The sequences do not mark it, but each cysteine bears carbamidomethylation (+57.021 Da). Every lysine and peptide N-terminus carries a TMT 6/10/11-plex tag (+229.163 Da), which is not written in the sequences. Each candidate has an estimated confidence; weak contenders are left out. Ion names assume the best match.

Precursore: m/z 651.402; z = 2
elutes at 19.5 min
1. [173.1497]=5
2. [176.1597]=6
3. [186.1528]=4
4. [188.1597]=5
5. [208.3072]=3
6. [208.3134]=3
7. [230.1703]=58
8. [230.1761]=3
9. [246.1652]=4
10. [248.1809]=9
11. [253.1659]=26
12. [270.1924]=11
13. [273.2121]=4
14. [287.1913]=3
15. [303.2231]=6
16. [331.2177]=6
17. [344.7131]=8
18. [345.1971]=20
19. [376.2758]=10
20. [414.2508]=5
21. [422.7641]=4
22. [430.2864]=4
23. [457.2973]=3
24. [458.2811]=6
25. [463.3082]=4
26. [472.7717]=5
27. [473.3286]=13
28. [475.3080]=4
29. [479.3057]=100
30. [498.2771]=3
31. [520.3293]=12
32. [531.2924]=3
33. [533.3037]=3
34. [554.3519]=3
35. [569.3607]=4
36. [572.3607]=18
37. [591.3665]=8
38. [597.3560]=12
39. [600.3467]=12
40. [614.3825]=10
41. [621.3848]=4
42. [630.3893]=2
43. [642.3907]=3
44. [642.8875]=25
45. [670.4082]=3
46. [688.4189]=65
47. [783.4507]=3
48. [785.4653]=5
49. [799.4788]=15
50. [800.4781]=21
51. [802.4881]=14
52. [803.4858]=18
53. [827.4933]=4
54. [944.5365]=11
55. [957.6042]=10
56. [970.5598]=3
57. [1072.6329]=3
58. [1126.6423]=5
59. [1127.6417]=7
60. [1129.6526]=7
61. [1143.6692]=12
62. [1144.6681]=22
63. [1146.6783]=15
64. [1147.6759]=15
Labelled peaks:
376.2758  y1
463.3082  y2
520.3293  y3
591.3665  y4
688.4189  y5
344.7131  y5(2+)
422.7641  y6(2+)
957.6042  y7
479.3057  y7(2+)
345.1971  b1
458.2811  b2
614.3825  b3
670.4082  y5-H2O
827.4933  y6-NH3
414.2508  y6-NH3(2+)
597.3560  b3-NH3
430.2864  a2
642.3907  prec-H2O(2+)
642.8875  prec-NH3(2+)
270.1924  internal LR
230.1703  cleaved tag
Sequence: DLRPAGSK
Probability correct: 99%
Other contenders: n/a
Modified residues: only the fixed ones | Share of listed intensity explained: 53% | Bond coverage: 7 of 7 | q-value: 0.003 | Protein's organism: Homo sapiens | Precursor neutral mass: 1300.789 Da | Residues whose order the peaks leave open: none

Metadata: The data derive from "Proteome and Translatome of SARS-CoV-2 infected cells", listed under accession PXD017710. Sample species: Homo sapiens. Sample details: run type: fraction series; material: cells; fraction: 5. Proteolysis was carried out with trypsin. MS instrument: Q Exactive HF | fragmentation: HCD.